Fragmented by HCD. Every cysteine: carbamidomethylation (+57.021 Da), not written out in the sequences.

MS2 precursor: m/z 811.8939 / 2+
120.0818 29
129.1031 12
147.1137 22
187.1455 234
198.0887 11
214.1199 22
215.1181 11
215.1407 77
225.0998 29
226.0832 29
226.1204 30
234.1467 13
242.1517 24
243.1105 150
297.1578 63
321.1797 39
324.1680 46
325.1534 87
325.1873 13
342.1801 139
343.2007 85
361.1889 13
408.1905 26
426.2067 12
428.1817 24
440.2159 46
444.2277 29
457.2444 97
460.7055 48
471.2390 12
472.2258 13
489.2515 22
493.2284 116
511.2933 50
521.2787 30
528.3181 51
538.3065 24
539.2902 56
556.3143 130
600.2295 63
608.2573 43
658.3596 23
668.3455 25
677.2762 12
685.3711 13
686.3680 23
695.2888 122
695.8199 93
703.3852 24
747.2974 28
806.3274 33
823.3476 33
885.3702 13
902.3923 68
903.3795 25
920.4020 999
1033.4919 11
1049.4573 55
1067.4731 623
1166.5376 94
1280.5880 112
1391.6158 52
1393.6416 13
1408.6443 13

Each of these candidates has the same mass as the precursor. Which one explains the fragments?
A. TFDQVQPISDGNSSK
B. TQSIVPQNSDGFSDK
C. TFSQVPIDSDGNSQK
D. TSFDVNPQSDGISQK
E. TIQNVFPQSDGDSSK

Choice E, TIQNVFPQSDGDSSK.

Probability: 99%
Interpreted peaks: imm. F = 120.0818, y(1)-H2O = 129.1031, y(1) = 147.1137, a(2) = 187.1455, int(NV) = 214.1199, b(2) = 215.1407, int(PQ) = 226.1204, y(2) = 234.1467, int(IQ) = 242.1517, int(QN) = 243.1105, y(3) = 321.1797, b(3)-H2O = 325.1873, int(QNV) = 342.1801, b(3) = 343.2007, int(NVF) = 361.1889, int(PQSD) = 428.1817, b(4)-NH3 = 440.2159, b(4) = 457.2444, y(9)^2+ = 460.7055, int(QNVF) = 489.2515, y(5) = 493.2284, a(5) = 528.3181, b(5)-H2O = 538.3065, b(5)-NH3 = 539.2902, b(5) = 556.3143, int(PQSDGD) = 600.2295, y(6) = 608.2573, y(7)-H2O = 677.2762, b(6)-H2O = 685.3711, y(7) = 695.2888, y(13)-H2O^2+ = 695.8199, b(6) = 703.3852, y(8)-NH3 = 806.3274, y(8) = 823.3476, y(9)-H2O = 902.3923, y(9)-NH3 = 903.3795, y(9) = 920.4020, y(10)-H2O = 1049.4573, y(10) = 1067.4731, y(11) = 1166.5376, y(12) = 1280.5880, y(13)-NH3 = 1391.6158, y(13) = 1408.6443